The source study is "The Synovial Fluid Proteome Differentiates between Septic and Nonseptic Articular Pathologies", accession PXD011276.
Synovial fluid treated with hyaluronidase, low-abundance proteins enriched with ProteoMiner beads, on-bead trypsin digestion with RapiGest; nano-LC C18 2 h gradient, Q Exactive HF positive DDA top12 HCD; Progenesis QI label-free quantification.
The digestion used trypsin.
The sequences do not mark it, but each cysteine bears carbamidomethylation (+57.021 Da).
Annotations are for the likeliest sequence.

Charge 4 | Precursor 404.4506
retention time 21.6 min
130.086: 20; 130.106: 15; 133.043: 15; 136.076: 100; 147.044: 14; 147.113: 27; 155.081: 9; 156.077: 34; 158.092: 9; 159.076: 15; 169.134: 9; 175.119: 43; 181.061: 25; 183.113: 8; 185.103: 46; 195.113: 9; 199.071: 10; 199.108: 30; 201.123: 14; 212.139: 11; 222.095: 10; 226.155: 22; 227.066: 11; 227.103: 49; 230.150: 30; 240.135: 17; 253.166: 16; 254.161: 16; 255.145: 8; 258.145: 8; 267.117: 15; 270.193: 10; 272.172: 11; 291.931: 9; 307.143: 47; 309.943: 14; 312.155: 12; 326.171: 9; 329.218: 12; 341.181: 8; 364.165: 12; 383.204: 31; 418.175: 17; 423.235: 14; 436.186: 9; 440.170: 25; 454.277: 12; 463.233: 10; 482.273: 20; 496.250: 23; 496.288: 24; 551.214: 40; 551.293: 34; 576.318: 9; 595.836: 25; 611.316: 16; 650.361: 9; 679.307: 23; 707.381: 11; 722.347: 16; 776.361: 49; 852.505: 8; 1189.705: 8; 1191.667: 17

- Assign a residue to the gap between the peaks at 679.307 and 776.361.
  Gap of 97.054 observed, consistent with residue mass 97.053 for proline (P).

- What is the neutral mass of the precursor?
  Neutral mass = 4 × (m/z − 1.00728) = 1613.773 Da.

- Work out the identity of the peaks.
  147.11 (y1) | 307.14 (y2) | 436.19 (y3) | 551.21 (y4) | 679.31 (y5) | 776.36 (y6) | 611.32 (b5) | 130.09 (y1-NH3) | 418.18 (y3-H2O) | 227.07 (b2-H2O) | 496.25 (b4-H2O) | 722.35 (b6-H2O) | 326.17 (int. PEV) | 341.18 (int. PKD) | 383.20 (int. RPE) | 482.27 (int. DIRP) | 496.29 (int. IRPE) | 133.04 (immonium C(cam))

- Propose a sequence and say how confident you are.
  * EDIRPEVPKDECK (prob. 0.99)